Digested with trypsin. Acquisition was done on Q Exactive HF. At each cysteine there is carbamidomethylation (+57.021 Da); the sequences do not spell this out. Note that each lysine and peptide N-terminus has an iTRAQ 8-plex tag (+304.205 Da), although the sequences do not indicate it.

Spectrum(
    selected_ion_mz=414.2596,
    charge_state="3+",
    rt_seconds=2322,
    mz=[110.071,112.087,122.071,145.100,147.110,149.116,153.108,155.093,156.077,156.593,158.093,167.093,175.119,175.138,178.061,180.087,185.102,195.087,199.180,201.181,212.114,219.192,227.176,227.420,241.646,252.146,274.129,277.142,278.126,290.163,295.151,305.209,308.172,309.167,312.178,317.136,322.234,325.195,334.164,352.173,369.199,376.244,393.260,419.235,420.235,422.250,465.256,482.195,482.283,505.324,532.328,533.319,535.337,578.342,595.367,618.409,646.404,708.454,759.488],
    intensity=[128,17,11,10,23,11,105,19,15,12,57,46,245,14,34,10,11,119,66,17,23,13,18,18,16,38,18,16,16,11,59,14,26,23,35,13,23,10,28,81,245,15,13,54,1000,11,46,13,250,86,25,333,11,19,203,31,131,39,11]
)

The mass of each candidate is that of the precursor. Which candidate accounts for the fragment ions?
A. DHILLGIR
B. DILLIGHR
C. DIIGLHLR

Option B. Matched b and y ion counts: 2 for A, 13 for B and 6 for C.

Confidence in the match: firm, 99%
Assigned peaks:
  110.07 imm H
  112.09 imm R-NH3
  156.59 y2^2
  158.09 y1-NH3
  167.09 int(GH-CO)
  175.12 y1
  185.10 y3^2
  195.09 int(GH)
  199.18 int(IL-CO)
  227.18 int(IL)
  241.65 y4^2
  295.15 y2-NH3
  308.17 int(IGH)
  312.18 y2
  352.17 y3-NH3
  369.20 y3
  420.24 b1
  465.26 y4-NH3
  482.28 y4
  505.32 a2
  533.32 b2
  578.34 y5-NH3
  595.37 y5
  618.41 a3
  646.40 b3
  708.45 y6
  759.49 b4